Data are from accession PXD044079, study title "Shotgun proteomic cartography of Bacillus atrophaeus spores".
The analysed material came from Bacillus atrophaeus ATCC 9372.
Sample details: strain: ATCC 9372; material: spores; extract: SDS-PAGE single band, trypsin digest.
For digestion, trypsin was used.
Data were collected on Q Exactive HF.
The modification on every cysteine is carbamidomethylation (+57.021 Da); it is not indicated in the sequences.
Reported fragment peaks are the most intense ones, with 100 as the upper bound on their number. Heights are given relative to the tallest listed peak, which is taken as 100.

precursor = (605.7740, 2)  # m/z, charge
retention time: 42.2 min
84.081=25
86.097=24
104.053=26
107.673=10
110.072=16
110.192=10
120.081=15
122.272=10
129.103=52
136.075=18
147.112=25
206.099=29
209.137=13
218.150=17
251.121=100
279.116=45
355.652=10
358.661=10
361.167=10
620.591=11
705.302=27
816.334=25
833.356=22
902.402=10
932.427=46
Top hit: MFVQNEEDAK [almost certain]
PTMs: none
Molecular formula: C51H79N13O19S
Theoretical neutral mass: 1209.5336 Da
Organism: Bacillus atrophaeus
Neutral mass: 1209.533 Da
Residues the ladder does not order: M1-F2, N5-D8
Ions assigned:
ion	m/z
imm. K-NH3	84.081
imm. M	104.053
imm. F	120.081
y1-H2O	129.103
y1	147.112
y2	218.150
a2	251.121
b2	279.116
y6	705.302
y7-NH3	816.334
y7	833.356
y8	932.427